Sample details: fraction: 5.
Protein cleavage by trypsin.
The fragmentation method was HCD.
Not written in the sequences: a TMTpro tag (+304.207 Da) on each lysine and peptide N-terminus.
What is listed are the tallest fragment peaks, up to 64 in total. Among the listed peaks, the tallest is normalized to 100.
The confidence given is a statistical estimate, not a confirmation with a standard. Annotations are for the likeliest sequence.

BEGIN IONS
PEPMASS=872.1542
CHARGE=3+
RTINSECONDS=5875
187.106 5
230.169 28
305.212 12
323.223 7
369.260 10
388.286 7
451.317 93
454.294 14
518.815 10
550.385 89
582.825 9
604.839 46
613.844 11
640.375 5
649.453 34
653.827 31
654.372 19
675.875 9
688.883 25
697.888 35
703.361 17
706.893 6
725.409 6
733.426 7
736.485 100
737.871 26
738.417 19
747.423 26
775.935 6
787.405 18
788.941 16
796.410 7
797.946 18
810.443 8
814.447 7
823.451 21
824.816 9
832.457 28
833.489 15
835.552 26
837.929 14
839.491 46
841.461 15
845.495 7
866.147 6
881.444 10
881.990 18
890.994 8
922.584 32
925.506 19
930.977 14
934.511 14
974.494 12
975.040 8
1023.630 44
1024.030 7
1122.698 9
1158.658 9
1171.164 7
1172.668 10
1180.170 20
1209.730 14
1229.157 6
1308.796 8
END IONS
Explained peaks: 187.11 internal VS, 305.21 tag ion, 369.26 b1++, 451.32 y1+, 454.29 b3-H3PO4++, 518.82 b4-H3PO4++, 550.39 y2+, 604.84 b6-H3PO4++, 649.45 y3+, 653.83 b6++, 654.37 b7-H3PO4++, 697.89 b8-H3PO4++, 703.36 b7++, 736.49 y4+, 737.87 b8-H2O++, 747.42 b9-H3PO4++, 787.41 b9-H2O++, 796.41 b9++, 797.95 b10-H3PO4++, 835.55 y5+, 837.93 b10-H2O++, 839.49 p-H3PO4+++, 841.46 b11-H3PO4++, 866.15 p-H2O+++, 881.44 b11-H2O++, 890.99 b12-H3PO4++, 922.58 y6+, 930.98 b12-H2O++, 934.51 b13-H3PO4++, 974.49 b13-H2O++, 1023.63 y7+, 1024.03 b14-H2O++, 1122.70 y8+, 1209.73 y9+, 1308.80 y10+
First choice: KTS(+79.97)EGDVSVTSVSVVK
Conf.: fairly high, 85%
Close rivals: KT(+79.97)SEGDVSVTSVSVVK (very low, 10%)
Molecular formula: C92[13C]21H196N21[15N]6O39P | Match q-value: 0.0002 | Precursor neutral mass: 2613.441 Da | Residues whose order the peaks leave open: T2-D6